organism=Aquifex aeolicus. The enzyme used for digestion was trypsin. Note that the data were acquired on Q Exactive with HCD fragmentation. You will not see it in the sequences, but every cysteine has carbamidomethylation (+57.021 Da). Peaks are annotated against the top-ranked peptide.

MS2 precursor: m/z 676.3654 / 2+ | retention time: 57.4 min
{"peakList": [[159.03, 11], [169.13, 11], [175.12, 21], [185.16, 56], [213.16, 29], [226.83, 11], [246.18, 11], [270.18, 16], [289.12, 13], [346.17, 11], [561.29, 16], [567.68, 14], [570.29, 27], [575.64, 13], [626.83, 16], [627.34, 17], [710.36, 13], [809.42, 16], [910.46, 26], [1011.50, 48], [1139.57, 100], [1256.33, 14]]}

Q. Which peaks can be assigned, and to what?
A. 185.16 [a(2)]; 213.16 [b(2)]; 270.18 [b(3)]; 561.29 [y(10)-H2O 2+]; 570.29 [y(10) 2+]; 626.83 [y(11) 2+]; 710.36 [y(5)]; 809.42 [y(6)]; 910.46 [y(7)]; 1011.50 [y(8)]; 1139.57 [y(10)]

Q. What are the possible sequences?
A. VIGATTVDEYRK
How sure: very high, 99%
Other possibilities: -

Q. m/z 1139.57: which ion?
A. The peak at m/z 1139.57 belongs to y(10), i.e. the last 10 residues (GATTVDEYRK), charge 1+.

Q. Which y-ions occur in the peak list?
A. y5, y6, y7, y8, y10 and y11.

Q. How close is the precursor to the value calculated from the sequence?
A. Theoretical m/z 676.3644; mass error +1.4 ppm.

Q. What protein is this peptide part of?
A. Chaperone protein ClpB (clpB, O67588), residues 443 to 454; it is shared, with other genes numbering 1.